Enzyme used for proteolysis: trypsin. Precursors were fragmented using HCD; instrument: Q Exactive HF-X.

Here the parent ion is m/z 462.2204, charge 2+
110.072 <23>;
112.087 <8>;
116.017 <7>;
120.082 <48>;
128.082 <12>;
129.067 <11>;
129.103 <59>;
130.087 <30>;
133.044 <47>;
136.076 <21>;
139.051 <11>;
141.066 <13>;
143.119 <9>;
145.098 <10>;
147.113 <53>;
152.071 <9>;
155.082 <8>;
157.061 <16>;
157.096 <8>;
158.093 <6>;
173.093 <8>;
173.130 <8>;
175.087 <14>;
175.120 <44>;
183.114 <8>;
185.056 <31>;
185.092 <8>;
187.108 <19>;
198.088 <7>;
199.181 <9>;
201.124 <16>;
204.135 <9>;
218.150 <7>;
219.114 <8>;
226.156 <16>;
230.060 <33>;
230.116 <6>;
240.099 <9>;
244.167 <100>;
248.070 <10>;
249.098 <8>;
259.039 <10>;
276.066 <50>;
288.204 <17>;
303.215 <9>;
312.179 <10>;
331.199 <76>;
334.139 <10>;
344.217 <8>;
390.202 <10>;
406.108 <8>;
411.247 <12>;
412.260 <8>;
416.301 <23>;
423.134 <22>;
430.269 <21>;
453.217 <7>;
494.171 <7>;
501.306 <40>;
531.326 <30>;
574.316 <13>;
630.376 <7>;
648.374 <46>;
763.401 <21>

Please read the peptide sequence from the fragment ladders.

Precursor m/z 462.2204 at 2+ works out to 922.426 Da neutral mass.

Beginning at water plus a proton (19.018), read the y ions from the C-terminus:
y1 147.113: +128.095 = K
y2 244.167: +97.054 = P
y3 331.199: +87.032 = S
y4 430.269: +99.070 = V
y5 501.306: +71.037 = A
y6 648.374: +147.068 = F
y7 763.401: +115.027 = D
Between the last y ion and the whole peptide (MH+): 160.03 = C(+57.02)

Stepping through the b ions from the N-terminus, beginning from a proton (1.007):
b2 276.066: +275.059 = a gap (could be C(+57.02) + D, in either order)
b3 423.134: +147.068 = F
b4 494.171: +71.037 = A

The peptide comes out as C(+57.02)DFAVSPK, calculated mass 922.422 Da.

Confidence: 99%
Ion assignments: 120.082 [F immonium]; 129.103 [y1-18]; 130.087 [y1-17]; 133.044 [a1]; 147.113 [y1]; 157.096 [int SP-28]; 185.092 [int SP]; 187.108 [int VS]; 219.114 [int FA]; 226.156 [y2-18]; 244.167 [y2]; 248.070 [a2]; 276.066 [b2]; 331.199 [y3]; 334.139 [int DFA]; 412.260 [y4-18]; 423.134 [b3]; 430.269 [y4]; 453.217 [precursor-18^2]; 494.171 [b4]; 501.306 [y5]; 648.374 [y6]; 763.401 [y7]